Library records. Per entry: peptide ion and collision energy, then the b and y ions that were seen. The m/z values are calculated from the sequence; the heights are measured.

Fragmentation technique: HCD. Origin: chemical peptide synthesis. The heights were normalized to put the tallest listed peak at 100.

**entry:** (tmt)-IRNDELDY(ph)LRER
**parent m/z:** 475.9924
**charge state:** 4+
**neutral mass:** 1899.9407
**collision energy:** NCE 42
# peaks
175.119/45[y1] 230.635/12[y3++]
250.181/18[b2++] 287.177/14[y4++]
304.162/29[y2] 307.203/9[b3++]
343.254/23[b1] 364.716/100[b4++]
408.692/58[y5++] 429.238/44[b5++]
460.263/3[y3] 466.205/38[y6++]
485.780/16[b6++] 499.355/1[b2]
522.747/25[y7++] 533.269/3[b10+++]
543.293/98[b7++] 576.284/6[b11+++]
587.269/7[y8++] 644.782/6[y9++]
664.808/8[b8++] 701.804/3[y10++]
728.425/2[b4] 816.376/3[y5]
857.468/3[b5] 931.403/6[y6]
970.552/2[b6] 1085.579/3[b7]
$$$$

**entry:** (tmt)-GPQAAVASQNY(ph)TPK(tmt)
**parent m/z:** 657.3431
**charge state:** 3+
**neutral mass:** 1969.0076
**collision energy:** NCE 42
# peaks
237.168/6[y2++] 287.192/6[b1]
376.276/33[y1] 384.244/1[b2]
473.328/100[y2] 512.303/22[b3]
574.376/17[y3] 583.340/50[b4]
654.377/77[b5] 753.446/29[b6]
817.406/8[y4] 824.483/12[b7]
911.515/4[b8] 931.449/6[y5]
$$$$

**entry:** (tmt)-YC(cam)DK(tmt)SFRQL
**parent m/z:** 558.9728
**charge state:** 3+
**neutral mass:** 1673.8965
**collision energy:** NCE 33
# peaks
504.314/100[y6++] 556.794/33[b5++]
668.291/33[b3]
$$$$

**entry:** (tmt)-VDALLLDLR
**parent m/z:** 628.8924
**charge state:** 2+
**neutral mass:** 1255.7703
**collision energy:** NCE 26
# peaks
288.203/18[y2] 444.266/1[b2]
628.387/11[b4] 629.398/100[y5]
813.519/1[y7] 969.582/15[b7]
$$$$

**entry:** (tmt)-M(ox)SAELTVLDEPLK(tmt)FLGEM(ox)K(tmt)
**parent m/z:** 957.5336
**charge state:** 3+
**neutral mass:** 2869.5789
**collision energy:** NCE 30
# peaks
376.276/15[y1] 377.206/21[b1]
464.238/6[b2] 523.311/12[y2]
535.275/9[b3] 652.354/6[y3]
663.896/9[y7++] 664.317/12[b4]
709.375/24[y4] 768.965/76[y9++]
777.401/12[b5] 822.459/15[y5]
833.486/100[y10++] 878.449/15[b6]
891.000/9[y11++] 947.542/12[y12++]
969.528/18[y6] 977.518/12[b7]
997.076/9[y13++] 1025.071/18[b14++]
1047.600/12[y14++] 1081.613/18[b15++]
1090.602/9[b8] 1104.142/9[y15++]
1110.124/6[b16++] 1168.663/9[y16++]
1174.645/12[b17++] 1204.182/12[y17++]
1205.629/48[b9] 1247.698/21[y18++]
1334.671/21[b10] 1536.922/6[y9]
$$$$

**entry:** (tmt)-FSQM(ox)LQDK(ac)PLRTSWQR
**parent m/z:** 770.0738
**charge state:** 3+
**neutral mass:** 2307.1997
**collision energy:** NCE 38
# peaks
175.119/25[y1] 303.178/2[y2]
377.239/11[b1] 464.271/6[b2]
489.257/1[y3] 522.291/6[y8++]
576.289/4[y4] 592.329/14[b3]
607.344/100[y9++] 664.857/3[y10++]
677.337/7[y5] 728.886/2[y11++]
739.365/4[b4] 785.428/5[y12++]
852.449/2[b5] 980.507/1[b6]
1003.522/1[b14++] 1043.574/6[y8]
1067.551/1[b15++] 1095.534/3[b7]
1213.680/2[y9]
$$$$